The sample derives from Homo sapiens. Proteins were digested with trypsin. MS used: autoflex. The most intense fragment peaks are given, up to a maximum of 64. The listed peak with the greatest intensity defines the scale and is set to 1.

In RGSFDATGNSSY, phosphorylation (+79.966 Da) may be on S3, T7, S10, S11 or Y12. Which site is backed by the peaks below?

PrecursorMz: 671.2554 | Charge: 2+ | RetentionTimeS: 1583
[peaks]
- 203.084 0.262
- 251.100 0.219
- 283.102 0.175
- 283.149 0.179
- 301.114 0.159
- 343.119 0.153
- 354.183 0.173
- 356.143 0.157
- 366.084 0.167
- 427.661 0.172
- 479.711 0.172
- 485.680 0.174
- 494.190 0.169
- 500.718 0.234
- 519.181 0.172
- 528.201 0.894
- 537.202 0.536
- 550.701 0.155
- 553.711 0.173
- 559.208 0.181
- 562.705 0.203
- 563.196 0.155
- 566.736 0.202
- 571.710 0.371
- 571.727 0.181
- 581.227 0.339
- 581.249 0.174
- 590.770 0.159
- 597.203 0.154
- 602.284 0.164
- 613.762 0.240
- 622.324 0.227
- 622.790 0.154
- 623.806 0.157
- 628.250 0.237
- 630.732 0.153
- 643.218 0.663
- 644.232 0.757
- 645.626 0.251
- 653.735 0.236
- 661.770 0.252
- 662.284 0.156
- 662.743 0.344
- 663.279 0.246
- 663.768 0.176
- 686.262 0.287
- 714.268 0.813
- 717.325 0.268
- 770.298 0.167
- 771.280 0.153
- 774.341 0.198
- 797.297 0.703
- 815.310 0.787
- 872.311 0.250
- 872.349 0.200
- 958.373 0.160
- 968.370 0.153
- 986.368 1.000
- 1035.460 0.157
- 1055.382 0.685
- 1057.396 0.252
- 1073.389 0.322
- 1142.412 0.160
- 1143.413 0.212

The site turns out to be S3: RGS(+79.97)FDATGNSSY. When tested against y6 at 628.250, b5 at 643.218 and b6 at 714.268, the placement at S3 holds and the placement at T7 does not. The site that agrees with b6 at 714.268, b7 at 815.310 and b9 at 986.368 is S3 and not S10. Putting the modification on S3 matches b4 at 528.201, b6 at 714.268 and b9 at 986.368; putting it on S11 does not.

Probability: 99%
Fragment matches: 251.100 (y2-H2O); 283.149 (b3-H3PO4); 356.143 (y3); 427.661 (b8-H2O++); 528.201 (b4); 537.202 (b10++); 571.710 (b11-H2O++); 628.250 (y6); 643.218 (b5); 662.743 (p-NH3++); 686.262 (a6); 714.268 (b6); 717.325 (b7-H3PO4); 774.341 (b8-H3PO4); 797.297 (b7-H2O); 815.310 (b7); 872.311 (b8); 958.373 (a9); 968.370 (b9-H2O); 986.368 (b9); 1055.382 (b10-H2O); 1073.389 (b10); 1142.412 (b11-H2O); 1143.413 (b11-NH3)